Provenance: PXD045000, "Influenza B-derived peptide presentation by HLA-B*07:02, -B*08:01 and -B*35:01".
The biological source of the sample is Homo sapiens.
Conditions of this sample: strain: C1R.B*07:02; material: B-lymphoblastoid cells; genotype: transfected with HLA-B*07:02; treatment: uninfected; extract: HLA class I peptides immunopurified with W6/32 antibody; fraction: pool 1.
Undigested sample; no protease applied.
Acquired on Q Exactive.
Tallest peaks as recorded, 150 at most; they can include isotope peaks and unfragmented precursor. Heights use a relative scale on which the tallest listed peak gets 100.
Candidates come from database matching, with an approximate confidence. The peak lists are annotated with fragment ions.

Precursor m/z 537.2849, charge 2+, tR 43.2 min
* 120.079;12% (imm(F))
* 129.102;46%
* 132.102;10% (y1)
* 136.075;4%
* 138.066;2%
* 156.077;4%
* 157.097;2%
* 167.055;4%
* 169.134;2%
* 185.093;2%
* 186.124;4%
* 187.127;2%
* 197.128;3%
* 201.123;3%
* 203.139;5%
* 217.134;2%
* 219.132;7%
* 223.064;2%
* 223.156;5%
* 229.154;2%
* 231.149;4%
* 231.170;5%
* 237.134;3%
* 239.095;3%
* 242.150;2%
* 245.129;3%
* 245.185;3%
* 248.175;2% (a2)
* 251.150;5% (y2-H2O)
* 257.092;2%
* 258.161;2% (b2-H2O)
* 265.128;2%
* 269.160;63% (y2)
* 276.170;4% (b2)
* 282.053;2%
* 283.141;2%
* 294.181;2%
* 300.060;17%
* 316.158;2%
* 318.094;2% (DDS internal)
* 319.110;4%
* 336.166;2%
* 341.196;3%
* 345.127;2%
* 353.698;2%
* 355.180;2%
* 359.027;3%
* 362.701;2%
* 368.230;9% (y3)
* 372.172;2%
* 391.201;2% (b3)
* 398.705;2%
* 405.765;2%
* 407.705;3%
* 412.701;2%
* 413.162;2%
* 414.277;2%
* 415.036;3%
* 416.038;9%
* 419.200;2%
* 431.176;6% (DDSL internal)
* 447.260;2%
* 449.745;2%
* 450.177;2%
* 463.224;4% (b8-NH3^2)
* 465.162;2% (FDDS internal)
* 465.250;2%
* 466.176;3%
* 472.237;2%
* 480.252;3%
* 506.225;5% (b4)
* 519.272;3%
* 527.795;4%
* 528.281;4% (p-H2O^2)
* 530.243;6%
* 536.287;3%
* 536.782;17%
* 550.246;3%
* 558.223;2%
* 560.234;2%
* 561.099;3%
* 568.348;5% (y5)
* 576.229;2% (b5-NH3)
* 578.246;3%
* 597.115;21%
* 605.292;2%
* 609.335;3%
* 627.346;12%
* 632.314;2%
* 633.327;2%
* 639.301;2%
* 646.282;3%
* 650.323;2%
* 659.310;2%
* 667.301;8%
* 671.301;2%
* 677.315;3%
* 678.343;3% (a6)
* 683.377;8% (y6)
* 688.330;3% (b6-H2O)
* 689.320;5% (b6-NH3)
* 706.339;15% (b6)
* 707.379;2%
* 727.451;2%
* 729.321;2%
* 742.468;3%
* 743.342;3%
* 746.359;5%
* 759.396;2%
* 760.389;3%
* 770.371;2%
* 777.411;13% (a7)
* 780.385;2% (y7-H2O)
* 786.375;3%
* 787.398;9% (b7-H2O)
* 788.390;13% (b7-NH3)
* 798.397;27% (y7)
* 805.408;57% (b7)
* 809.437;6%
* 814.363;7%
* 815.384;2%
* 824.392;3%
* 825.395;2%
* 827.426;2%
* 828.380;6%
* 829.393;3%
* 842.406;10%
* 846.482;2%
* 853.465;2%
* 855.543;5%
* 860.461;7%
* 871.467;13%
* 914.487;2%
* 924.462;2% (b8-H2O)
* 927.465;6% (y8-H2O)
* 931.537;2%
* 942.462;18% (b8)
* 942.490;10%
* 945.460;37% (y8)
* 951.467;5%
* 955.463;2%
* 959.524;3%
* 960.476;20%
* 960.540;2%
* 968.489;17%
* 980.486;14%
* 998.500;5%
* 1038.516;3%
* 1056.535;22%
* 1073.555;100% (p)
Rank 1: KFDDSLVHI (high, 99%)
Theoretical neutral mass: 1072.5553 Da
Precursor error: -0.1 ppm
Backbone bonds with an ion: 7 of 8
Species: Homo sapiens
Observed mass: 1072.555 Da
Order not shown by the fragments: S5-L6